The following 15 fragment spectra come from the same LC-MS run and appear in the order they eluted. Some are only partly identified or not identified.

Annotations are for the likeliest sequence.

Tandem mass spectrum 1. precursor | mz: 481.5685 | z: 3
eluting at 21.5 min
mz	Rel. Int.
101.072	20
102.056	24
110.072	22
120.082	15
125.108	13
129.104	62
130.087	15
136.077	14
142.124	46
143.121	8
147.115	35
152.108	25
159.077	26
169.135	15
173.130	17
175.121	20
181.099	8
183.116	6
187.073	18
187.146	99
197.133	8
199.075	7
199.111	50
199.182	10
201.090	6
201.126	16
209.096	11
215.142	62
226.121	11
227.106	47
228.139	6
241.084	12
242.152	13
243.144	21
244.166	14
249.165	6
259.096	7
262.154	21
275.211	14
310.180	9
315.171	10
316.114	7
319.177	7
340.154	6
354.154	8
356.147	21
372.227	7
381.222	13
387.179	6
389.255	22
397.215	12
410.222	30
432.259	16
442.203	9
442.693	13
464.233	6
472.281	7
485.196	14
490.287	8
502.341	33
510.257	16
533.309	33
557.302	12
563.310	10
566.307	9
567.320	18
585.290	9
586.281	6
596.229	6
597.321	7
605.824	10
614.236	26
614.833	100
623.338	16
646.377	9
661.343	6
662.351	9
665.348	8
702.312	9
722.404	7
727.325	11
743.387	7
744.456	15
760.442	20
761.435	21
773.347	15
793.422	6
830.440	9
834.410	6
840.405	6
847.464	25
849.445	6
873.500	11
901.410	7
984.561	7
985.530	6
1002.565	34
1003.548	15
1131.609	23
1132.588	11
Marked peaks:
175.121 y(1) +R
262.154 y(2) +S
702.312 y(6)
773.347 y(7) +A
387.179 y(7)++
901.410 y(8) +Q
187.073 b(2) +DA
316.114 b(3) +E
442.203 y(8)-H2O++
442.693 y(8)-NH3++
159.077 a(2)
101.072 Q immonium
102.056 E immonium
110.072 H immonium
Sequence: DAELIQAGHMDSR
Reliability: 90%
Chemical formula: C58H95N19O22S; Bonds covered: 7 of 12
Looks chimeric with: LTPEEEEILNKK (3+), giving y(1) 147.115, b(2) 215.142, y(2) 275.211, y(3) 389.255, y(4) 502.341, y(8) 1002.565, y(9) 1131.609

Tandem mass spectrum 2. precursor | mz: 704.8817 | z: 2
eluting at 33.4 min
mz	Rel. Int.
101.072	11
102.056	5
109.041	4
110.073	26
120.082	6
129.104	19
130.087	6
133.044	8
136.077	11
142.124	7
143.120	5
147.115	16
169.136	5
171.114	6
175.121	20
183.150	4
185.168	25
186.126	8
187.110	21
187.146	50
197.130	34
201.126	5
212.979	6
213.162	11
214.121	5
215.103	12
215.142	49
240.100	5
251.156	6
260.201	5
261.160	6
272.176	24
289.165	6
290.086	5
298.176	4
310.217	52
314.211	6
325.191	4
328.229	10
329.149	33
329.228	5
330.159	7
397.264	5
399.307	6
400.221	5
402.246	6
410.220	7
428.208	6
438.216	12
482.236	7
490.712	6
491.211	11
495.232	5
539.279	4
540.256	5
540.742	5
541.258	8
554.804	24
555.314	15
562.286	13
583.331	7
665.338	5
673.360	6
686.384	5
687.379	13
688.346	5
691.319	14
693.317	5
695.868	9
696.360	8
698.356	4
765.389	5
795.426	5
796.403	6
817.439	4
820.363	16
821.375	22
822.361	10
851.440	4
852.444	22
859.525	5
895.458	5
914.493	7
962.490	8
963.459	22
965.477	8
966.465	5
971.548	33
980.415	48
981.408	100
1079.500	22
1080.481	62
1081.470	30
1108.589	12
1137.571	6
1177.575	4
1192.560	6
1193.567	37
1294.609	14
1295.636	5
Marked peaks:
175.121 y(1) +R
272.176 y(2) +P
971.548 y(9)
1108.589 y(10) +H
554.804 y(10)++
438.216 b(5)
495.232 b(6) +G
665.338 b(8) +GL
895.458 b(10) +MV
1137.571 b(12) +LE
410.220 a(5)
695.868 p-H2O++
696.360 p-NH3++
102.056 E immonium
110.073 H immonium
Sequence: GSGVHGGLMVLEPR
Reliability: 90%
Chemical formula: C60H101N19O18S; Bonds covered: 7 of 13

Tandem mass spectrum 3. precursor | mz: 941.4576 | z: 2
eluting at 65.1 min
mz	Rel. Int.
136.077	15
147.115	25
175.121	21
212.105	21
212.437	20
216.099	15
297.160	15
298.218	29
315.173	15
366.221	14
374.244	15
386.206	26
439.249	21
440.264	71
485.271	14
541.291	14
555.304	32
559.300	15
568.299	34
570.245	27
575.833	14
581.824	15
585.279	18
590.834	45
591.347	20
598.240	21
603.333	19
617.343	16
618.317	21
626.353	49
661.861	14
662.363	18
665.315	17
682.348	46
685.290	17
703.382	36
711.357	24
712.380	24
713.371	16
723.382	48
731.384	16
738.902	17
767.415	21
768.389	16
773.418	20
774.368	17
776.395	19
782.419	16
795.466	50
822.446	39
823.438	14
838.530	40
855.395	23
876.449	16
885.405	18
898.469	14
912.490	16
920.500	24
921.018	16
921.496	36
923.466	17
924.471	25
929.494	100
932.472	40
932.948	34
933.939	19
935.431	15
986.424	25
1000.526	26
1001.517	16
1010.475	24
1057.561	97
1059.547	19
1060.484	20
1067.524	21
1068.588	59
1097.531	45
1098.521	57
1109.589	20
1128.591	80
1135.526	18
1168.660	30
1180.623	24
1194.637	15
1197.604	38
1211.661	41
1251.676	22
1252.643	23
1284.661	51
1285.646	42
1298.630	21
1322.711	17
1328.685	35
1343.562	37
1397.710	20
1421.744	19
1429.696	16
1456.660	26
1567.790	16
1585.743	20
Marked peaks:
175.121 y(1) +R
723.382 y(7)
822.446 y(8) +V
1068.588 y(10) +FV
1197.604 y(11) +E
1284.661 y(12) +S
1421.744 y(13) +H
711.357 y(13)++
598.240 b(5)
1180.623 y(11)-NH3
932.948 p-NH3++
Sequence: MAEEHSEFVVGFISGSR
Reliability: 90%
Chemical formula: C82H124N22O27S; Bonds covered: 7 of 16

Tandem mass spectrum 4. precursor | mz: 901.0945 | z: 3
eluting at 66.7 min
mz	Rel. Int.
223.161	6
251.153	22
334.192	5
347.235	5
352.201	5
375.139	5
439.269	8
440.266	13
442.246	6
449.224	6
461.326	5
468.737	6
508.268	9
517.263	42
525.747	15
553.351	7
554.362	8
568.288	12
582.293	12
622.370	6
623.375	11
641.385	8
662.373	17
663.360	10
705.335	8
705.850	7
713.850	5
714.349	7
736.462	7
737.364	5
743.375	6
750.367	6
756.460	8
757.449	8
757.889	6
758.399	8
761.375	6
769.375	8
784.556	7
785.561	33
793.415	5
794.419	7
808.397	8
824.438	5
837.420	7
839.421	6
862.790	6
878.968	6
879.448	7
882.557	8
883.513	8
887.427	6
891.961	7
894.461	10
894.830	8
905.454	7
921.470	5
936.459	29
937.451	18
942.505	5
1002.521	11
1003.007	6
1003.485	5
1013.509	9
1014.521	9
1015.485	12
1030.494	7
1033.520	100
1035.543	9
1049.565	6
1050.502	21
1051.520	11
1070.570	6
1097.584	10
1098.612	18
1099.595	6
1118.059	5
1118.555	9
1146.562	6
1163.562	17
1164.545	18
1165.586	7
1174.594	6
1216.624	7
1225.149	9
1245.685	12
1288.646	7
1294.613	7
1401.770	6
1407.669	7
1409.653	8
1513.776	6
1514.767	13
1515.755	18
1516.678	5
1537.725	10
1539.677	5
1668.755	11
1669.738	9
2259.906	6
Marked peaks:
442.246 y(4)
839.421 y(7) +YYA
936.459 y(8) +P
468.737 y(8)++
1033.520 y(9) +P
517.263 y(9)++
1164.545 y(10) +M
1407.669 y(12) +DQ
808.397 b(7)
1050.502 b(9) +QN
525.747 b(9)++
1163.562 b(10) +I
582.293 b(10)++
1294.613 b(11) +M
1409.653 b(12) +D
705.335 b(12)++
1537.725 b(13) +Q
1668.755 b(14) +M
1015.485 y(9)-H2O
508.268 y(9)-H2O++
1146.562 y(10)-H2O
375.139 internal-MDQ
Sequence: IGDWQHAQNIMDQMPPYYAASHK
Reliability: 90%
Chemical formula: C120H173N33O35S2; Bonds covered: 10 of 22

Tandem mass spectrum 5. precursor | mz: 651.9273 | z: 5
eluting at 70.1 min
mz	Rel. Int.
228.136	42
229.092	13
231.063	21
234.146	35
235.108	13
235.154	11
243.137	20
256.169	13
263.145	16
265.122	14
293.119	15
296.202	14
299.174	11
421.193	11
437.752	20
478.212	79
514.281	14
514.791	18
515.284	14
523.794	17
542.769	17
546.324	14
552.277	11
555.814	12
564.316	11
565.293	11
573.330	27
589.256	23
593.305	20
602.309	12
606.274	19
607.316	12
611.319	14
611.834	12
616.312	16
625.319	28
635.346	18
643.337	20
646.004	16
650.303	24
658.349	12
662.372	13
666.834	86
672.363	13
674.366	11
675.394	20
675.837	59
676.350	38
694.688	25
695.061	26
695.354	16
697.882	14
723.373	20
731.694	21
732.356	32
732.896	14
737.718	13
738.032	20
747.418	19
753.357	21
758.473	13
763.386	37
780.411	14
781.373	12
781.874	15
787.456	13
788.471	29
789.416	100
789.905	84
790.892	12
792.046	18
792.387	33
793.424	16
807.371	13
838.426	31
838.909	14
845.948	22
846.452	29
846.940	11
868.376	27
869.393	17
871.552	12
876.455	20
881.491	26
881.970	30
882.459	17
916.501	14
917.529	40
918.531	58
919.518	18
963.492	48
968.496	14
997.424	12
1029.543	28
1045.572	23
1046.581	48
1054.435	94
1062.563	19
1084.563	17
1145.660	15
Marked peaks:
421.193 y(4)
478.212 y(5) +G
606.274 y(6) +Q
753.357 y(7) +F
868.376 y(8) +D
997.424 y(9) +E
1054.435 y(10) +G
625.319 b(11)++
675.837 b(12)++ +T
789.416 b(14)++ +IN
845.948 b(15)++ +I
589.256 y(6)-NH3
573.330 b(5)-H2O
1084.563 b(10)-H2O
542.769 b(10)-H2O++
616.312 b(11)-H2O++
666.834 b(12)-H2O++
723.373 b(13)-H2O++
780.411 b(14)-H2O++
299.174 internal-NIA
846.452 b(15)++ isotope
Sequence: SLRPHHDASTFTINIALNNVGEDFQGGGC(cam)K
Reliability: 90%
Chemical formula: C139H215N43O46S; Bonds covered: 11 of 29

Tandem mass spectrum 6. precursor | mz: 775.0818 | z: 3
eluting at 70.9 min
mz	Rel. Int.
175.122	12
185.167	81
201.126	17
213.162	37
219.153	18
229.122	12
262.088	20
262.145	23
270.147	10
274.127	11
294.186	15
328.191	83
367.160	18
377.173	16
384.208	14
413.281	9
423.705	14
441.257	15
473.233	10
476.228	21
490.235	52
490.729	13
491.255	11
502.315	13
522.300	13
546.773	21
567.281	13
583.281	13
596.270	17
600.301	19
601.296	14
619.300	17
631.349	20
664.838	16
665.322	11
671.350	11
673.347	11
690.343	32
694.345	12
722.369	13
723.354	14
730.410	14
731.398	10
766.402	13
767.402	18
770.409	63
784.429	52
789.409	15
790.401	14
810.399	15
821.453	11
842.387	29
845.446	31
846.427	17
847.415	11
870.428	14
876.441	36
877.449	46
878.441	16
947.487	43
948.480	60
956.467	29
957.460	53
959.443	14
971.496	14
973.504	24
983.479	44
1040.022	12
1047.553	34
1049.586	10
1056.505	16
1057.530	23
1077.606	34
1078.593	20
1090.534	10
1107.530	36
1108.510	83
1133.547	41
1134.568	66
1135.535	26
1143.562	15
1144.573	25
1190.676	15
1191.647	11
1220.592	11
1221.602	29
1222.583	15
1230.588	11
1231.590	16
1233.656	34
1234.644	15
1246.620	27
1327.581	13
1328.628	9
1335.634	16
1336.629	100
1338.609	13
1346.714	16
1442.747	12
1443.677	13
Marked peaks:
631.349 y(5)
730.410 y(6) +V
845.446 y(7) +D
973.504 y(8) +Q
1133.547 y(9) +C(cam)
567.281 y(9)++
1246.620 y(10) +I
673.347 y(11)++ +V
1442.747 y(12) +P
770.409 y(13)++ +P
948.480 y(16)++ +ENL
671.350 b(6)
784.429 b(7) +L
1077.606 b(10) +PPV
1190.676 b(11) +I
956.467 y(8)-NH3
664.838 y(11)-NH3++
270.147 b(5)-H2O++
767.402 b(7)-NH3
384.208 b(7)-NH3++
294.186 internal-PPV
Sequence: ALKDENLPPVIC(cam)QDVENLQK
Reliability: 99%
Chemical formula: C100H167N27O34S; Bonds covered: 11 of 19
Looks chimeric with: FVHSENQHLVSPEALDFLDK (3+), giving y(2) 262.145, y(4) 522.300, y(7) 821.453, b(7) 842.387, y(9) 1047.553, y(11) 1233.656

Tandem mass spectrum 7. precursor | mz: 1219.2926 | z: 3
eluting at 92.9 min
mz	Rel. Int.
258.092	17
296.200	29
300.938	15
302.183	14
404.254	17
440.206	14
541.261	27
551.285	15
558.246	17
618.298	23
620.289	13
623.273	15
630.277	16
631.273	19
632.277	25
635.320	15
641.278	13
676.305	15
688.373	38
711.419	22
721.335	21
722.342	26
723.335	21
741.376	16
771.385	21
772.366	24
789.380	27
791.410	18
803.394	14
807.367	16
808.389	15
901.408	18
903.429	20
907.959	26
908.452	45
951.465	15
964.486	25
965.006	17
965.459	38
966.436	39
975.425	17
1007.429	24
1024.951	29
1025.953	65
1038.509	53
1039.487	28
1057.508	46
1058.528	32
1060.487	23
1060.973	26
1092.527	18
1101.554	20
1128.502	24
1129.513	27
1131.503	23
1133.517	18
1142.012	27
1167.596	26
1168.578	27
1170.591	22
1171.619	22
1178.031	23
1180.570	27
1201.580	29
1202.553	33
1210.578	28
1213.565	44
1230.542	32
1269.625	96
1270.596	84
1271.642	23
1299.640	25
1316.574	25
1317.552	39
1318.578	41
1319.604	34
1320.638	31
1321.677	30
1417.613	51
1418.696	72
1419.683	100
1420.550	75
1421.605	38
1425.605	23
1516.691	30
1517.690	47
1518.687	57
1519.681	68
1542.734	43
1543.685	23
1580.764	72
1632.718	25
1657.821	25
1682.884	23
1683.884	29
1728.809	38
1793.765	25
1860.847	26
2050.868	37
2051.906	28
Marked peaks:
404.254 y(4)
688.373 y(6) +HF
803.394 y(7) +D
1269.625 y(11)
635.320 y(11)++
1542.734 y(13) +SW
1657.821 y(14) +D
1728.809 y(15) +A
1038.509 y(18)++ +PHI
711.419 b(6)
1167.596 b(10)
1580.764 b(13) +FHE
907.959 b(15)++ +PH
964.486 b(16)++ +I
1057.508 b(18)++ +AD
296.200 b(3)-H2O
1092.527 b(19)-NH3++
1418.696 b(24)-NH3++
1213.565 p-NH3+++
Sequence: VTLFLHNNEVFHEPHIADSWPQLQDHFSAVK
Reliability: 90%
Chemical formula: C169H243N45O47; Bonds covered: 11 of 30

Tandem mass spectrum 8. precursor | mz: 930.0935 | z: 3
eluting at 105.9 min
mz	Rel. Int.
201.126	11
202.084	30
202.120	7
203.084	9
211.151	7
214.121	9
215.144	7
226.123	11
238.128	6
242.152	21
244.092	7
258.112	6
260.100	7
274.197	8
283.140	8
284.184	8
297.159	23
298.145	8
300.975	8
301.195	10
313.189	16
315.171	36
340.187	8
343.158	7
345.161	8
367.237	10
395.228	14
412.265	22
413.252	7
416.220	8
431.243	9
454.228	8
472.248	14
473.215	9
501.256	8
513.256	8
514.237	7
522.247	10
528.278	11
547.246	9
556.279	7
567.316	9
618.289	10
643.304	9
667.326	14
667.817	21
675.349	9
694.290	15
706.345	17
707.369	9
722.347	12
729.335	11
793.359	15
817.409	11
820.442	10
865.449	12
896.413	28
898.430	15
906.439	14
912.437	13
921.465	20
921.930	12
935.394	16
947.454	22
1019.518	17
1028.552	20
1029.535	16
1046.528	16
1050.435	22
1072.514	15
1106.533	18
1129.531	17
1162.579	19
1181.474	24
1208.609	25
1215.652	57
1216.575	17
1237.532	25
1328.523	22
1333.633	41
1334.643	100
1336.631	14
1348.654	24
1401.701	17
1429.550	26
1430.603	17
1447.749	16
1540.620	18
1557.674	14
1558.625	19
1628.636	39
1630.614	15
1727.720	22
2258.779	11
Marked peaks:
935.394 y(8)
1050.435 y(9) +D
1181.474 y(10) +M
1328.523 y(11) +F
1429.550 y(12) +T
1628.636 y(14) +AQ
1727.720 y(15) +V
1237.532 y(22)++
202.084 b(2) +NS
315.171 b(3) +I
416.220 b(4) +T
1540.620 y(13)-NH3
297.159 b(3)-H2O
298.145 b(3)-NH3
345.161 internal-AC(cam)L
Sequence: NSITDAC(cam)LSVVAQTFMDSC(cam)STSEHK
Reliability: 90%
Chemical formula: C113H182N32O44S3; Bonds covered: 10 of 24

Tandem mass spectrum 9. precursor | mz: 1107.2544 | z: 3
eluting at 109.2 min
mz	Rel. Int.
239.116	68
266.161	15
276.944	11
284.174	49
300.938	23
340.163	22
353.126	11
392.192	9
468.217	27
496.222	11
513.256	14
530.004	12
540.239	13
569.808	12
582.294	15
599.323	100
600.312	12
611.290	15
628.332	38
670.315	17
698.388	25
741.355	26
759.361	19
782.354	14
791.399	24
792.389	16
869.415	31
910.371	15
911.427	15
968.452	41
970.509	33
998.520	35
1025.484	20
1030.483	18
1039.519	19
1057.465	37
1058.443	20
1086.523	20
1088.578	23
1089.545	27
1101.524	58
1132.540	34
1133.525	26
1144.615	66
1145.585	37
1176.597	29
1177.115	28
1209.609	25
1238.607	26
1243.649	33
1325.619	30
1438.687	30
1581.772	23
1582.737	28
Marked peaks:
284.174 y(2) +HK
1144.615 y(10)
1243.649 y(11) +V
1581.772 y(14) +SNH
791.399 y(14)++
1176.597 y(22)++
239.116 b(2) +HT
741.355 b(7)
869.415 b(8) +Q
1025.484 b(10) +VG
513.256 b(10)++
1209.609 b(12) +LA
266.161 y(2)-H2O
496.222 b(5)-H2O
Sequence: HTSTSNIQVGLAELTSVSNHVSSPFELSIHK
Reliability: 90%
Chemical formula: C144H231N41O49; Bonds covered: 10 of 30

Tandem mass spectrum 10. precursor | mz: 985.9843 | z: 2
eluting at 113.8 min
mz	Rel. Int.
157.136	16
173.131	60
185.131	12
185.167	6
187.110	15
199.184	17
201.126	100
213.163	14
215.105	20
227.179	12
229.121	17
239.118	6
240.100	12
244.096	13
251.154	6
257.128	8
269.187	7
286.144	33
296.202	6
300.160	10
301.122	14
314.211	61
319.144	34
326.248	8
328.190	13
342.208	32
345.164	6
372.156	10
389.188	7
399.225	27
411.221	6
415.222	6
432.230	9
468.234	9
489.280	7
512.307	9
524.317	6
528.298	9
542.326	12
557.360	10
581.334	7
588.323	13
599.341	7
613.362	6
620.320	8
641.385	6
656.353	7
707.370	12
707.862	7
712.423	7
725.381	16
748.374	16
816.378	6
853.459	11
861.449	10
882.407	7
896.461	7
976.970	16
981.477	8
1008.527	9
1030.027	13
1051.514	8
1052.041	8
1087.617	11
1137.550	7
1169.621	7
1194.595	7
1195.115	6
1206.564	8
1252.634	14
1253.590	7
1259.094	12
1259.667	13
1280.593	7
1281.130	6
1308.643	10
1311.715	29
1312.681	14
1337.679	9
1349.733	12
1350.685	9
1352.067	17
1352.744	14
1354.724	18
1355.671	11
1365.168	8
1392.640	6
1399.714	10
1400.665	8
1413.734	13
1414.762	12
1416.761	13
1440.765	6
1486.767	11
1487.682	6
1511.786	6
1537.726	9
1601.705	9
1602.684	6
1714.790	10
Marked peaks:
489.280 y(4)
620.320 y(5) +M
748.374 y(6) +Q
861.449 y(7) +I
1008.527 y(8) +F
1137.550 y(9) +E
1601.705 y(13)
1714.790 y(14) +L
257.128 b(2) +QQ
239.118 b(2)-H2O
240.100 b(2)-NH3
342.208 a(3)
976.970 p-H2O++
Sequence: QQLDSFDEFIQMSVQR
Reliability: 90%
Chemical formula: C85H131N23O29S; Bonds covered: 8 of 15

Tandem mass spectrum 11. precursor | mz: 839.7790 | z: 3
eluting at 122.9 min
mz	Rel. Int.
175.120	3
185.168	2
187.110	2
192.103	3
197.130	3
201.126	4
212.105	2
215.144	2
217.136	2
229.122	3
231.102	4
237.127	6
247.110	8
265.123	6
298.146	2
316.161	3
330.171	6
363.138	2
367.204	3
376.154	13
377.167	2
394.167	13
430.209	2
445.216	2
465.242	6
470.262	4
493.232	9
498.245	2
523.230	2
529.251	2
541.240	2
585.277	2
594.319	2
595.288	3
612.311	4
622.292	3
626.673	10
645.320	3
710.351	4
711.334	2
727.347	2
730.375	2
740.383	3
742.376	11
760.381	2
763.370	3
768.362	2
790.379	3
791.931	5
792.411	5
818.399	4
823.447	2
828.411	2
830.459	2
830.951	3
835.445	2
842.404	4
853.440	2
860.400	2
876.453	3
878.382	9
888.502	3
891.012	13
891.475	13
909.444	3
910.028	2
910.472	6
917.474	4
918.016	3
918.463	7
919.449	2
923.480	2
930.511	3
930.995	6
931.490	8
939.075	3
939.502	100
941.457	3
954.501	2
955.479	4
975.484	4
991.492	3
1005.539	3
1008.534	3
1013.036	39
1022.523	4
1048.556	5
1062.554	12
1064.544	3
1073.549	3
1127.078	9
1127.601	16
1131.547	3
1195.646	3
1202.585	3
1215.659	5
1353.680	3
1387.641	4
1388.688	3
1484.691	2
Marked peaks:
175.120 y(1) +R
828.411 y(6)
791.931 y(13)++
939.502 y(16)++ +PPT
1013.036 y(17)++ +F
1062.554 y(18)++ +V
1127.078 y(19)++ +E
265.123 b(2) +YT
394.167 b(3) +E
493.232 b(4) +V
930.511 y(16)-H2O++
930.995 y(16)-NH3++
247.110 b(2)-H2O
376.154 b(3)-H2O
622.292 b(5)-H2O
910.472 b(16)-NH3++
991.492 b(17)-H2O++
237.127 a(2)
197.130 internal-PV
931.490 y(16)-NH3++ isotope
Sequence: YTEVFPPTPVRPAFSFYETLR
Reliability: 90%
Chemical formula: C121H173N27O32; Bonds covered: 7 of 20

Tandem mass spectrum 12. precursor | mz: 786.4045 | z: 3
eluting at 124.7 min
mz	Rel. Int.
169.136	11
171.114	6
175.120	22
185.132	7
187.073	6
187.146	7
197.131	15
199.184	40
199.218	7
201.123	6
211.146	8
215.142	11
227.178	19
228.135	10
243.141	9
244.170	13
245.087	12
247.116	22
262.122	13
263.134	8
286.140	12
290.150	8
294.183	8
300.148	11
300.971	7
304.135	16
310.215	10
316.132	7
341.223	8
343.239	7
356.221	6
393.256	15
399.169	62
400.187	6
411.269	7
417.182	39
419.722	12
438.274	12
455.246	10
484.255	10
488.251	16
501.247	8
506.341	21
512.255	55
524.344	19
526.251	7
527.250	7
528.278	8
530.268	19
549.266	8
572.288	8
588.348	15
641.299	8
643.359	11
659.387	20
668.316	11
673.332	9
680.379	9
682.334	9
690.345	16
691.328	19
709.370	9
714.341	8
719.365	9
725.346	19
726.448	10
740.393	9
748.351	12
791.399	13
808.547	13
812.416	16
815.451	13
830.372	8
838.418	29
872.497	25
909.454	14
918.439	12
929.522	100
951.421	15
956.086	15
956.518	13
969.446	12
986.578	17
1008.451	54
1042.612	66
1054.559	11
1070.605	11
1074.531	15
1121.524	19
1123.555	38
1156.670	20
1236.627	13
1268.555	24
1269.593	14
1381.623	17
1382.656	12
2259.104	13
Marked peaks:
175.120 y(1) +R
290.150 y(2) +D
690.345 y(6)
791.399 y(7) +T
951.421 y(8) +C(cam)
1008.451 y(9) +G
1121.524 y(10) +L
668.316 b(6)
725.346 b(7) +G
838.418 b(8) +I
419.722 b(8)++
909.454 b(9) +A
1123.555 b(11) +VD
1236.627 b(12) +I
Sequence: HNTMAIGIAVDILGC(cam)TGTLEDR
Reliability: 99%
Chemical formula: C98H165N29O34S2; Bonds covered: 12 of 21

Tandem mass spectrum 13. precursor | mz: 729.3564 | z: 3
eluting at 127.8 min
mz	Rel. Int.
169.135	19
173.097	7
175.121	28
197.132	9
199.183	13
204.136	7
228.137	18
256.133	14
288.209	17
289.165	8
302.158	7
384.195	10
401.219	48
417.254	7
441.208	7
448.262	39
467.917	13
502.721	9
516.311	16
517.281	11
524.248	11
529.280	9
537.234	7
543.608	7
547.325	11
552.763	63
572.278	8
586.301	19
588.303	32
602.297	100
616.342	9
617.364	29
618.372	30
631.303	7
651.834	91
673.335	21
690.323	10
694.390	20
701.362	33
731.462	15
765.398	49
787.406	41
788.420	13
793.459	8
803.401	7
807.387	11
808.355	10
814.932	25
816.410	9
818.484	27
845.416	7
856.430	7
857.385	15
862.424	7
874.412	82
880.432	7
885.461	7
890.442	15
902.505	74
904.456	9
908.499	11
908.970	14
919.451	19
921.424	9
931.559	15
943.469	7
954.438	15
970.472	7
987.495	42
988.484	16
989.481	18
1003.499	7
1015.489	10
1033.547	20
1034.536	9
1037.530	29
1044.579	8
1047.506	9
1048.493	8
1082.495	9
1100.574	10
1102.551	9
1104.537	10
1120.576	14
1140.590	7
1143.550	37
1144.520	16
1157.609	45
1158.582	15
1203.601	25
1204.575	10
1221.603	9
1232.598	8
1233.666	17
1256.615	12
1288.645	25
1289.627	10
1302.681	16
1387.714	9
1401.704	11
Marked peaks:
954.438 y(8)
1047.506 b(10)
1104.537 b(11) +G
1232.598 b(12) +K
1289.627 b(13) +G
Sequence: LSLGTSELDMGKGPM(ox)YDVEK
Reliability: 40%
Runners-up: something unlisted (60%)

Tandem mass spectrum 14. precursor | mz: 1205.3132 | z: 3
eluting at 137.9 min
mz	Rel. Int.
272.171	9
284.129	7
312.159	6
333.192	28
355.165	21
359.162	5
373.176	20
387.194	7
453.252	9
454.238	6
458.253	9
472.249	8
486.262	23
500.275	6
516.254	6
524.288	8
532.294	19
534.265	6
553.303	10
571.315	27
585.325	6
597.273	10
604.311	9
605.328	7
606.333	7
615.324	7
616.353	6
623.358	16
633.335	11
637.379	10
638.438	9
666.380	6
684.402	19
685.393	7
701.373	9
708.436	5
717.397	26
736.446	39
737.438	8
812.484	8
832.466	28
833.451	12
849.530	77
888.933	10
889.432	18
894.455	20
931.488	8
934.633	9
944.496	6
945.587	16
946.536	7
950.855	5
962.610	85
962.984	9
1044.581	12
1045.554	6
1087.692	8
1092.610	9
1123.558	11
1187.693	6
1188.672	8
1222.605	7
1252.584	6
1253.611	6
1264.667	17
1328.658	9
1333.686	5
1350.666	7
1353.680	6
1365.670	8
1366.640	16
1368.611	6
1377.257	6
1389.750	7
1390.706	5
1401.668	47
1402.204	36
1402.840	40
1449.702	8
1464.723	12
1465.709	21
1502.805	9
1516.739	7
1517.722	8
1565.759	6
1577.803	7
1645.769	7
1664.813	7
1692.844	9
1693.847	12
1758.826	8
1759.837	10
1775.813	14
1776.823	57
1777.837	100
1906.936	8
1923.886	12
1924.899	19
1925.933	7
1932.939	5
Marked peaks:
333.192 y(3) +GTR
604.311 y(6) +GVD
717.397 y(7) +I
931.488 y(9) +VD
1044.581 y(10) +L
1264.667 y(12) +GY
701.373 y(13)++ +H
1516.739 y(14) +D
1932.939 y(18)
500.275 b(5)
571.315 b(6) +A
684.402 b(7) +L
812.484 b(8) +K
1692.844 y(33)-NH3++
553.303 b(6)-H2O
666.380 b(7)-H2O
1333.686 b(26)-NH3++
Sequence: VLSAEALKPGMLLTGTVSSLEDHGYLVDIGVDGTR
Reliability: 90%
Chemical formula: C158H261N41O53S; Bonds covered: 13 of 34

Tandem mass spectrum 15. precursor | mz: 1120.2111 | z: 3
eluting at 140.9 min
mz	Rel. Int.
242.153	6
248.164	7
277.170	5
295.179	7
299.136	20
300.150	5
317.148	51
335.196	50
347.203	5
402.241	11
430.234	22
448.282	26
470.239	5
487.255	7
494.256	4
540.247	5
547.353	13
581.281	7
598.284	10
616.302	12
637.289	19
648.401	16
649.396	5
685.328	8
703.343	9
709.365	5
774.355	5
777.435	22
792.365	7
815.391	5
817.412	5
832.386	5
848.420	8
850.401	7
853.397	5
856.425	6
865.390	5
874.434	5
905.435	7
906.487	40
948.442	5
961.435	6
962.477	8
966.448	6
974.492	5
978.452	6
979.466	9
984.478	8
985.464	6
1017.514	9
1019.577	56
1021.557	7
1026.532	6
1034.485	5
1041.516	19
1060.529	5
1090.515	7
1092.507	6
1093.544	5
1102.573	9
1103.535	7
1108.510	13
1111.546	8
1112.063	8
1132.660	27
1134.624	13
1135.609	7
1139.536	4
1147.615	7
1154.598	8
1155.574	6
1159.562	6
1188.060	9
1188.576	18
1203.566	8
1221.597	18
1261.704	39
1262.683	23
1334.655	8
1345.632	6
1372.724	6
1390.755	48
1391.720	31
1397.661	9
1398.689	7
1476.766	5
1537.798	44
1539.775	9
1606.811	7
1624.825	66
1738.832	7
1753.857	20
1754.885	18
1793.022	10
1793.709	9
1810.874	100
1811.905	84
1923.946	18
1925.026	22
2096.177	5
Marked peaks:
494.256 y(4)
709.365 y(6) +QS
856.425 y(7) +F
984.478 y(8) +Q
1041.516 y(9) +G
1154.598 y(10) +I
1397.661 y(12) +NE
1738.832 y(15) +PMI
1139.536 y(20)++
1188.060 y(21)++ +P
637.289 b(6)-H2O
966.448 b(9)-H2O
Sequence: AFFGTMDTLPPPTEDPMINEIGQFQSFAEK
Reliability: 90%
Chemical formula: C152H224N34O48S2; Bonds covered: 10 of 29

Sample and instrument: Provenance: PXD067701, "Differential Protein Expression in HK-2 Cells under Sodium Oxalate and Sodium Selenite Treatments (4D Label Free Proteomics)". The sample was obtained from Homo sapiens. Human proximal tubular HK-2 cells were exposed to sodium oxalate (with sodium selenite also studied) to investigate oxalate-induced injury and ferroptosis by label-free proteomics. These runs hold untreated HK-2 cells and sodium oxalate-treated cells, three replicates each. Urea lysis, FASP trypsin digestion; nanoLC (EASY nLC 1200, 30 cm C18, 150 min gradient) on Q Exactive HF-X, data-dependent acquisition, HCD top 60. Sample conditions: strain: HK-2; material: cells. Digestion enzyme: trypsin. The experiment used HCD for fragmentation.